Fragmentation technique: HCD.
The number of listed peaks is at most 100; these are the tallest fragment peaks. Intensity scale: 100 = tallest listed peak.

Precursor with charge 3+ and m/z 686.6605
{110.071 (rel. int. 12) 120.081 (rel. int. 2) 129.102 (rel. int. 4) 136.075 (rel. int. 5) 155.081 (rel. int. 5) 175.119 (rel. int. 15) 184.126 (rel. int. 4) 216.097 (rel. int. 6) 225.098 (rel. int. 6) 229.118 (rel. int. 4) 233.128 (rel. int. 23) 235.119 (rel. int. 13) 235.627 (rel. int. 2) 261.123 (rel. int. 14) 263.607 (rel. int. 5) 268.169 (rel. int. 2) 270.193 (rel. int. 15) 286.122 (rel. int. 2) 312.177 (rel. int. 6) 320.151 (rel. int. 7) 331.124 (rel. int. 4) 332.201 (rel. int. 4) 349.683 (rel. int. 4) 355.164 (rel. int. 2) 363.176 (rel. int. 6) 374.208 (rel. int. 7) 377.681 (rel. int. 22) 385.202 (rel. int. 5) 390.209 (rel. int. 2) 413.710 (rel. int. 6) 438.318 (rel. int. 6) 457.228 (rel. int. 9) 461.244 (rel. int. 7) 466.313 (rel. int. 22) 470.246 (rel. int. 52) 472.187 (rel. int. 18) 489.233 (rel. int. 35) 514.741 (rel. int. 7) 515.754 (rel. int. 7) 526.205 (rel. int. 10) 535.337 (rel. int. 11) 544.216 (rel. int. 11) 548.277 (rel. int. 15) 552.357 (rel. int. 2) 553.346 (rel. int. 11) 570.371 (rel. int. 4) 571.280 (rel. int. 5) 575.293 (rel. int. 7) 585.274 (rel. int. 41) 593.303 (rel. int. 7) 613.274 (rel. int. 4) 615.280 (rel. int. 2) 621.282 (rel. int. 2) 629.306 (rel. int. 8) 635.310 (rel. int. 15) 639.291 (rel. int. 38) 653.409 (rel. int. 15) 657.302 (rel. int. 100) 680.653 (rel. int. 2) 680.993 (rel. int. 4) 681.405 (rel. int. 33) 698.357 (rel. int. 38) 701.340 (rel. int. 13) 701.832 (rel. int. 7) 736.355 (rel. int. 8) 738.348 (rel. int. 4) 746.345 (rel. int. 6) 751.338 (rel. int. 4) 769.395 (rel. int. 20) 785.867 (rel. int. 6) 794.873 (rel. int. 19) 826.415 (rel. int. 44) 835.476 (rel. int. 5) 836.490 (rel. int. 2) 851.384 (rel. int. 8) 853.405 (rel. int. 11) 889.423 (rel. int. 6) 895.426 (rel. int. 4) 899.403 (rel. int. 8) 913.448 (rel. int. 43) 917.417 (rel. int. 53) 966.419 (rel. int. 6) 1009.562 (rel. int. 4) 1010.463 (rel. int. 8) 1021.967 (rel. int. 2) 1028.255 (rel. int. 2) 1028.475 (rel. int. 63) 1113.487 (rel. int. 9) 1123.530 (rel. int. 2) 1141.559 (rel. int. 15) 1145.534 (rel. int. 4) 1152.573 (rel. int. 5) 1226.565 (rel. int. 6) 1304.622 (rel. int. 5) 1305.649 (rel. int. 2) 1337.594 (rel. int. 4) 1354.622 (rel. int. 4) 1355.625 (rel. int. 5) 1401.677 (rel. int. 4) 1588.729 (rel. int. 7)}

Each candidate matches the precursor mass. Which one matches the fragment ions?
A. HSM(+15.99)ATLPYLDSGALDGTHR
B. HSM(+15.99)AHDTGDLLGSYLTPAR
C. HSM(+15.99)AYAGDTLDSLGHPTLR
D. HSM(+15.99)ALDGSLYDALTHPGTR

Answer A: HSM(+15.99)ATLPYLDSGALDGTHR. b and y ions matched to peaks: 29 for A, 2 for B, 2 for C and 3 for D.

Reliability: 0.99
Fragment annotation: 110.071 (immonium H) | 136.075 (immonium Y) | 175.119 (y1) | 216.097 (internal-SGA) | 225.098 (b2) | 229.118 (internal-LD) | 233.128 (internal-PY-CO) | 235.627 (y4^2+) | 261.123 (internal-PY) | 263.607 (b5-H2O^2+) | 312.177 (y2) | 320.151 (b6-H2O^2+) | 331.124 (internal-DSGA) | 349.683 (y6^2+) | 374.208 (internal-LPY) | 377.681 (b7^2+) | 385.202 (y7^2+) | 413.710 (y8^2+) | 457.228 (y9^2+) | 470.246 (y4) | 489.233 (internal-PYLD) | 514.741 (y10^2+) | 515.754 (b9^2+) | 526.205 (b5-H2O) | 544.216 (b5) | 571.280 (y11^2+) | 585.274 (y5) | 593.303 (b6-CH4SO) | 629.306 (a6) | 639.291 (b6-H2O) | 657.302 (b6) | 680.653 (parent-H2O^3+) | 680.993 (parent-H2O^3+ isotope) | 698.357 (y6) | 701.340 (y13^2+) | 769.395 (y7) | 785.867 (b15-H2O^2+) | 794.873 (b15^2+) | 826.415 (y8) | 889.423 (a8) | 899.403 (b8-H2O) | 913.448 (y9) | 917.417 (b8) | 1010.463 (y10-H2O) | 1028.475 (y10) | 1141.559 (y11) | 1145.534 (b10) | 1304.622 (y12) | 1401.677 (y13) | 1588.729 (b15)